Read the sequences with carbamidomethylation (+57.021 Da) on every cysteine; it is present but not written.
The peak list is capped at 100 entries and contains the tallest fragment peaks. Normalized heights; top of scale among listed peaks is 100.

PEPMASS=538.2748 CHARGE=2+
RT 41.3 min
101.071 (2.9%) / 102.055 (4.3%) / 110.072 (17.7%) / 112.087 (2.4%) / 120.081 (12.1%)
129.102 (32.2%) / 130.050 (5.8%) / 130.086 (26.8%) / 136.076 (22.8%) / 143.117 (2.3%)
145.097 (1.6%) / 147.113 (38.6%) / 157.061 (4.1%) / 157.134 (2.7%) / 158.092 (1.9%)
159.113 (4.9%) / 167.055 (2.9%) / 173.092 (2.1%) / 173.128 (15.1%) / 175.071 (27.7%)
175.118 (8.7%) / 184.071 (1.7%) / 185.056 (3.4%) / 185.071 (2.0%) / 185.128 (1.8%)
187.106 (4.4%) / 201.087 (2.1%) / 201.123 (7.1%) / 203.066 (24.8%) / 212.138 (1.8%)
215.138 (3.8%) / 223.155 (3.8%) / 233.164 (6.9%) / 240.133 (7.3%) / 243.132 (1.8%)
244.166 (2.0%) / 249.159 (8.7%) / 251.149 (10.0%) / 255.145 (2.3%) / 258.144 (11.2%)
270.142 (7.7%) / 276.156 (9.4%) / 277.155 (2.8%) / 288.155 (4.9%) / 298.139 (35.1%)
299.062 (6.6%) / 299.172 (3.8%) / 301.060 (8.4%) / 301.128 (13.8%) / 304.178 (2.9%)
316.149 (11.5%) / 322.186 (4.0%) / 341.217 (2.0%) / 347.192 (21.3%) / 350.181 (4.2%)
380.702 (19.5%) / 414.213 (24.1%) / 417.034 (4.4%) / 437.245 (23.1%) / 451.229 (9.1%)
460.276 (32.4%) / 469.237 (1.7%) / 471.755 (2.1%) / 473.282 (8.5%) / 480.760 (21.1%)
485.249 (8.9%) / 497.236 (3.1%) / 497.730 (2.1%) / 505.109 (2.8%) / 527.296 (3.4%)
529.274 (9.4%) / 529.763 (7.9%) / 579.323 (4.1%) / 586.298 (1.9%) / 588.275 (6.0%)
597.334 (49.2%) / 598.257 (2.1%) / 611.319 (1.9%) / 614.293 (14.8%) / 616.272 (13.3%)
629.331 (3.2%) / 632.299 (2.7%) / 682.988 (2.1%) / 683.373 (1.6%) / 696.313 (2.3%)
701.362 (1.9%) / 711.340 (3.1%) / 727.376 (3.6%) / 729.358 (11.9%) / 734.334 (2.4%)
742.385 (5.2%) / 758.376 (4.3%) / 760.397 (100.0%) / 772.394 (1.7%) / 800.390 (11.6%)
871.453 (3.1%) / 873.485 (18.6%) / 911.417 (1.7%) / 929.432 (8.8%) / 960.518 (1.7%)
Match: DSIYHLAEK
Reliability: near certain, 99%
Calculated mass: 1074.5346 Da | Mass error: +0.4 ppm | Explained intensity: 81% | Cleavages seen: 8 of 8 | Stretches of unproven order: none
Fragment annotation: y1 = 147.11; y2 = 276.16; y3 = 347.19; y4 = 460.28; y5 = 597.33; y5++ = 299.17; y6 = 760.40; y6++ = 380.70; y7 = 873.49; y7++ = 437.25; y8 = 960.52; y8++ = 480.76; b2 = 203.07; b3 = 316.15; b5 = 616.27; b6 = 729.36; b7 = 800.39; b8 = 929.43; y1-H2O = 129.10; y1-NH3 = 130.09; y2-H2O = 258.14; y5-H2O = 579.32; y6-H2O = 742.39; y8-H2O++ = 471.76; b2-H2O = 185.06; b3-H2O = 298.14; b5-H2O = 598.26; b6-H2O = 711.34; b8-H2O = 911.42; a2 = 175.07; a3 = 288.16; a5 = 588.28; a6 = 701.36; a7 = 772.39; p-H2O++ = 529.27; p-NH3++ = 529.76; internal-LA-CO = 157.13; internal-AE-CO = 173.09; internal-SI-CO = 173.13; internal-LA = 185.13; internal-AE = 201.09; internal-SI = 201.12; internal-HL-CO = 223.16; internal-IY-CO = 249.16; internal-HL = 251.15; internal-IY = 277.16; internal-YH = 301.13; internal-HLA = 322.19; internal-IYH = 414.21; internal-HLAE = 451.23; internal-YHLA = 485.25; internal-IYHL = 527.30; imm E = 102.06; imm H = 110.07; imm Y = 136.08

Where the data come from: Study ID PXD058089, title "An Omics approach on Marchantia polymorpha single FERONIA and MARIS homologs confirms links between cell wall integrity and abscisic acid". organism=Marchantia polymorpha. The sample: run type: fraction series; material: thallus with rhizoids; pooled conditions: Tak-1, Tak-2, Mpfer-1, Mpmri-1; extract: strong cation exchange fractionation; fraction: SCX fraction 7. Digest: trypsin. MS instrument: Q Exactive Plus | fragmentation: HCD.